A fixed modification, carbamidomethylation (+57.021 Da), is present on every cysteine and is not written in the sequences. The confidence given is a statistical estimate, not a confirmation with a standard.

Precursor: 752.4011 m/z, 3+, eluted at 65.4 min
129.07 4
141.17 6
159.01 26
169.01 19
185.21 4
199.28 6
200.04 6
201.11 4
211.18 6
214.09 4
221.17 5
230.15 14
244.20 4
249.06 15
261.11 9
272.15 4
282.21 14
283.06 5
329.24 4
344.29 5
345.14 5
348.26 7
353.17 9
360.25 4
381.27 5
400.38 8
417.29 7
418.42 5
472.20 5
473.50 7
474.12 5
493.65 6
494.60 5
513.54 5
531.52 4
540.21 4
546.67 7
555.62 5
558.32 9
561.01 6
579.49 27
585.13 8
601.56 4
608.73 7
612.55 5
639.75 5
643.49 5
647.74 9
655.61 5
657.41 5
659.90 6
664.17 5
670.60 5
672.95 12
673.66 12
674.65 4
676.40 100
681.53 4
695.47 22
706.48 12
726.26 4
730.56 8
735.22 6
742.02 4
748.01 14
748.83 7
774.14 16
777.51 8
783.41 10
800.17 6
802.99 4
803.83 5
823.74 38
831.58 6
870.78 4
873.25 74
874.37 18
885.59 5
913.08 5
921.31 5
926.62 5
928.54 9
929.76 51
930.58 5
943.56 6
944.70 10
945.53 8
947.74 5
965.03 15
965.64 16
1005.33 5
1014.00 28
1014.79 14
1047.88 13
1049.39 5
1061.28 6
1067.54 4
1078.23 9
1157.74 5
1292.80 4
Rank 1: TGAPAIVVSDERDALLETGGGVK, probability 99%
Formula: C96H163N27O35
Monoisotopic mass: 2254.1805 Da
Precursor error: +0.4 ppm
Intensity explained: 39%
Neutral mass: 2254.181 Da
Peak labels:
* 360.25 = y4
* 417.29 = y5
* 944.70 = y10
* 672.95 = y13^2+
* 730.56 = y14^2+
* 774.14 = y15^2+
* 823.74 = y16^2+
* 929.76 = y18^2+
* 965.03 = y19^2+
* 1014.00 = y20^2+
* 676.40 = y20^3+
* 159.01 = b2
* 230.15 = b3
* 873.25 = y17^2+ or y9

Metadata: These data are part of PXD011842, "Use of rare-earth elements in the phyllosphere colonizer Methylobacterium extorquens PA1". Species: Methylorubrum extorquens PA1. The study examines how rare-earth elements such as La3+ regulate methanol dehydrogenases and other proteins in the phyllosphere bacterium Methylobacterium extorquens PA1. Proteomes of bacteria recovered from Arabidopsis thaliana leaves (in planta) were compared with those of bacteria grown on plates, and La3+-regulated proteins were identified in defined media. Experimental condition: strain: PA1; material: bacterial cells. Protease used: trypsin. The instrument was Orbitrap Fusion, and the fragmentation method was HCD. Fragment masses are of low resolution, good to about 0.5 m/z.